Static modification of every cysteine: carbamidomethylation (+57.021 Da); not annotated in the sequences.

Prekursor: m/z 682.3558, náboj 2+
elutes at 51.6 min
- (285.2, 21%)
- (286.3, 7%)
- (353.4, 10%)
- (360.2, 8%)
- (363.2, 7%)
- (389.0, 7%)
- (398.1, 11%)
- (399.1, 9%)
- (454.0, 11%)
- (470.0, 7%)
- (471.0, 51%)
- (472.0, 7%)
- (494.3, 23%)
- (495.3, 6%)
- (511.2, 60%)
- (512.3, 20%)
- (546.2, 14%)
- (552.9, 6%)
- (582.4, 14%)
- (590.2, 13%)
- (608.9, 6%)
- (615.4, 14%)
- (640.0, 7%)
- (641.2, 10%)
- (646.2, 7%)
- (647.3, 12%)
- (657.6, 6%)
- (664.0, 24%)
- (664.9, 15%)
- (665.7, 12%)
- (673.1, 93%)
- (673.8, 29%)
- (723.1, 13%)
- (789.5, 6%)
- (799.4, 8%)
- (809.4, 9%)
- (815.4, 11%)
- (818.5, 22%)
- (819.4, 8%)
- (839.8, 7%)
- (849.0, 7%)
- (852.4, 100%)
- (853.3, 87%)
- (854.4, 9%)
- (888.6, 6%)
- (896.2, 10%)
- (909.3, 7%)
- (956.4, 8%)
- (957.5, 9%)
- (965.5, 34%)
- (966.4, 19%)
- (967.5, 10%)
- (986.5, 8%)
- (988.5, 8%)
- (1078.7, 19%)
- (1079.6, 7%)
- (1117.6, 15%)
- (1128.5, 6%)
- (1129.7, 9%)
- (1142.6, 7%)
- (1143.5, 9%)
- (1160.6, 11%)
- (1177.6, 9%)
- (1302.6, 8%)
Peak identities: 363.2 y3 +SEK, 852.4 y8, 965.5 y9 +L, 1078.7 y10 +I, 1177.6 y11 +V, 1160.6 y11-17, 494.3 b5-18, 673.1 p-18^2, 966.4 y9 iso1, 1079.6 y10 iso1
Sequence: AN(+0.98)VILPSSAFSEK
Confidence: 0.85
PTMs: deamidation on N2; Chemical formula: C61H98N14O21; Calculated monoisotopic mass: 1362.7031 Da; Mass error: -4.4 ppm; Cleavages seen: 5 of 12; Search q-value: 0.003; Precursor neutral mass: 1362.697 Da; Stretches of unproven order: A1-N2, P6-F10, S11-K13

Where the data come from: Proteins were subjected to digestion with trypsin. Fragmented by CID. Fragment masses are of low resolution, good to about 0.5 m/z.